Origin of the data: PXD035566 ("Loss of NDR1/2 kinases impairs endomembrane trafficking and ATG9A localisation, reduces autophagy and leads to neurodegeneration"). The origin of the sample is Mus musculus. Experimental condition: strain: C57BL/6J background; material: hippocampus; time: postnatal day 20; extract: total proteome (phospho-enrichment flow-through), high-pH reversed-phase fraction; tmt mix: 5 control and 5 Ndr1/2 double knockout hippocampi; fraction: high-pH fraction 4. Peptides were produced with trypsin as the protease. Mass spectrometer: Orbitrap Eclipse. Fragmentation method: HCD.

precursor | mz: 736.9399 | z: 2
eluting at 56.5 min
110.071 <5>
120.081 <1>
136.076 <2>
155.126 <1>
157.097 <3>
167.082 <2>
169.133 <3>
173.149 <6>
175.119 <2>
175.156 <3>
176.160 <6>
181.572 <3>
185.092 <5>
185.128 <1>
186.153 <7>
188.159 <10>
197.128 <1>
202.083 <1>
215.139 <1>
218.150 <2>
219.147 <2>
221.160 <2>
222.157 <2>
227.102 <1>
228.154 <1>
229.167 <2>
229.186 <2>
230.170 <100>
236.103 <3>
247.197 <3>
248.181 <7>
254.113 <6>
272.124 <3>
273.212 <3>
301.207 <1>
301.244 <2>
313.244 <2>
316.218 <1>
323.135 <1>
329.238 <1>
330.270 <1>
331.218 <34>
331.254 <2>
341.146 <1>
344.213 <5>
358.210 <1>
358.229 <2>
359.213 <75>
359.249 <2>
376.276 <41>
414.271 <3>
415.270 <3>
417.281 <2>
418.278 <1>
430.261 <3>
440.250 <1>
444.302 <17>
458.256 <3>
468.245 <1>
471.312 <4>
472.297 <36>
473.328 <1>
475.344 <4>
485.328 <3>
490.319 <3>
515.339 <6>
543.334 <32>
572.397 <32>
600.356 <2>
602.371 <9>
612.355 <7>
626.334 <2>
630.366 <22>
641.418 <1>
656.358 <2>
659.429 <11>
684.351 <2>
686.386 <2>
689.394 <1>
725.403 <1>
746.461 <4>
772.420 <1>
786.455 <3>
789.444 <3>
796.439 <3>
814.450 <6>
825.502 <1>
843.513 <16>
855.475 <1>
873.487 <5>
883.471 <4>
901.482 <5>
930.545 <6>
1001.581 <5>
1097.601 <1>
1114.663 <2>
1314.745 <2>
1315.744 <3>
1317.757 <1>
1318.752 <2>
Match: (+229.16)-EIASPSSPVK(+229.16) (confidence 99%)
Calculated mass: 1471.8652 Da | Precursor mass error: +0.0 ppm | Intensity explained: 77% | Bonds covered: 9 of 9 | Protein match: Ankyrin-2 (Ank2, Q8C8R3) | Protein positions: 2821-2830 | Precursor neutral mass: 1471.865 Da
Fragment annotation:
- 230.170: cleaved tag
- 359.213: b1
- 376.276: y1
- 472.297: b2
- 331.218: a1
- 543.334: b3
- 572.397: y3
- 630.366: b4
- 444.302: a2
- 843.513: y6
- 659.429: y4
- 602.371: a4
- 612.355: b4-H2O
- 254.113: SPS-H2O internal
- 814.450: b6
- 515.339: a3
- 930.545: y7
- 873.487: a7
- 185.092: SP internal
- 901.482: b7
- 1001.581: y8
- 746.461: y5
- 475.344: y2
- 883.471: b7-H2O
- 157.097: SP-CO internal
- 272.124: SPS internal
- 796.439: b6-H2O
- 786.455: a6
- 169.133: PV-CO internal
- 167.082: SP-H2O internal
- 1114.663: y9
- 359.249: y1-NH3
- 641.418: y4-H2O
- 197.128: PV internal
- 825.502: y6-H2O
- 468.245: PSSPV internal
- 185.128: IA internal
- 1097.601: b9